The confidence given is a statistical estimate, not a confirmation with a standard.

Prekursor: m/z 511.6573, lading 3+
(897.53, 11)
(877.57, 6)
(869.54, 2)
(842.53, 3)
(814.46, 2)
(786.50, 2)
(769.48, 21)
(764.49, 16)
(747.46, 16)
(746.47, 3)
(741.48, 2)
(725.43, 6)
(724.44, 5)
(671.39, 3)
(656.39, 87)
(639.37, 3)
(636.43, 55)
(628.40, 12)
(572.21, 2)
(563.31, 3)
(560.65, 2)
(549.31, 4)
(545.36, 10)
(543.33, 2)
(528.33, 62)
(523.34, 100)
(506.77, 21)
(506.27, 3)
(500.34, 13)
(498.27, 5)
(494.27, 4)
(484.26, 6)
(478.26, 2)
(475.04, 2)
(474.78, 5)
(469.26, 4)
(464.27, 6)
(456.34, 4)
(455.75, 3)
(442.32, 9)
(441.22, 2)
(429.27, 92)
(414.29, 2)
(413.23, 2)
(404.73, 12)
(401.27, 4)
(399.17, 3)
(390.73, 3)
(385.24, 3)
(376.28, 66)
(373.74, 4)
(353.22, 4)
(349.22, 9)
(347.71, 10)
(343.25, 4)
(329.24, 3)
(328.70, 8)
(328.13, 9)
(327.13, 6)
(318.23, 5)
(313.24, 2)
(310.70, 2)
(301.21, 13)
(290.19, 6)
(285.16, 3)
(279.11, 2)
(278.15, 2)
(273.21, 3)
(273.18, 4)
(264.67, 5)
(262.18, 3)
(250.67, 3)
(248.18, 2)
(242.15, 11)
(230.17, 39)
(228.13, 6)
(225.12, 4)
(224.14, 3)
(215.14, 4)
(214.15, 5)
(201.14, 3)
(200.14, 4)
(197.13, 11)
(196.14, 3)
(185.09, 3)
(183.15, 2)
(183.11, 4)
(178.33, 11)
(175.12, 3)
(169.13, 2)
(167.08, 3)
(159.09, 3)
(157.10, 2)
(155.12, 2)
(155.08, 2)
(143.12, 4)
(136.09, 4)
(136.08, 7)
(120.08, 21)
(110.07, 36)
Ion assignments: immonium F 120.08, int(QV-28) 200.14, int(QL-28) 214.15, int(QV) 228.13, intact tag 230.17, int(QL) 242.15, y2(2+) 262.18, a1 273.21, b1 301.21, y1 376.28, a2 401.27, b2 429.27, a3 500.34, y2 523.34, b3 528.33, a4 628.40, y3 636.43, b4-17 639.37, b4 656.39, a5 741.48, y4-17 747.46, y4 764.49, b5 769.48, a6 869.54, y5 877.57, b6 897.53
What it could be:
  [TMT6plex]-AQVQLQLFK[TMT6plex] - near certain, 99%
Precursor error: +0.6 ppm; Share of listed intensity explained: 65%; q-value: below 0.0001; Neutral mass: 1531.950 Da; Order taken from the database: none

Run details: The biological source of the sample is Homo sapiens. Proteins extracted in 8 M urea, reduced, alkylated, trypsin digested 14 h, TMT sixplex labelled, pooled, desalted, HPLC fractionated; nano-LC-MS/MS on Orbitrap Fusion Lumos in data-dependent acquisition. Sample conditions: material: cultured cells. The sample was digested using trypsin. Data were collected with HCD fragmentation on Orbitrap Fusion Lumos.